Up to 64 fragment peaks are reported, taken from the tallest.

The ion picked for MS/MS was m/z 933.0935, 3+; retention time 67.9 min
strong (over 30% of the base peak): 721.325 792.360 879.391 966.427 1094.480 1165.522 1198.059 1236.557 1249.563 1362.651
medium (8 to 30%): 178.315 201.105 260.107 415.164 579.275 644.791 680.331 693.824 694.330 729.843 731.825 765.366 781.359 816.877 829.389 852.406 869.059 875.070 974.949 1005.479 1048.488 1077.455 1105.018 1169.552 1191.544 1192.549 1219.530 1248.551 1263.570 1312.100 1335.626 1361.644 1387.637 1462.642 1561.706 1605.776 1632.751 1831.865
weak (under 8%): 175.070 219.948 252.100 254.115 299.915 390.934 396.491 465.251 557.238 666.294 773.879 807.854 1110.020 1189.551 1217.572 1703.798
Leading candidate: SSPMGELFRPDNMVAAQSSAGNNW(+31.99)AK (prob. 85%); alternatively something unlisted (prob. 15%)
Bond coverage: 18 of 25; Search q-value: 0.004; Residues the ladder does not order: P10-D11, G21-K26
Matched peaks:
b2+	175.070
b3-H2O+	254.115
internal PMGE	415.164
internal PDNMV	557.238
b12++	666.294
y6+	721.325
b13++	731.825
b14++	781.359
y7+	792.360
b15++	816.877
b16++	852.406
y24+++	875.070
y8+	879.391
y9+	966.427
y18++	974.949
b9+	1005.479
y19++	1048.488
y10-NH3+	1077.455
y10+	1094.480
y20++	1105.018
y11+	1165.522
y21++	1169.552
y22-NH3++	1189.551
y22++	1198.059
b11+	1217.572
y12-NH3+	1219.530
y12+	1236.557
y23++	1263.570
y24++	1312.100
y13+	1335.626
b13+	1462.642
b14+	1561.706
b15+	1632.751
b16+	1703.798
b17+	1831.865

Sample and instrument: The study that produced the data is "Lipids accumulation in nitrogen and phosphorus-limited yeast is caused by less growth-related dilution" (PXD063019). The study's record names Yarrowia lipolytica and Rhodotorula toruloides. Proteins were digested with trypsin. Fragmented by HCD.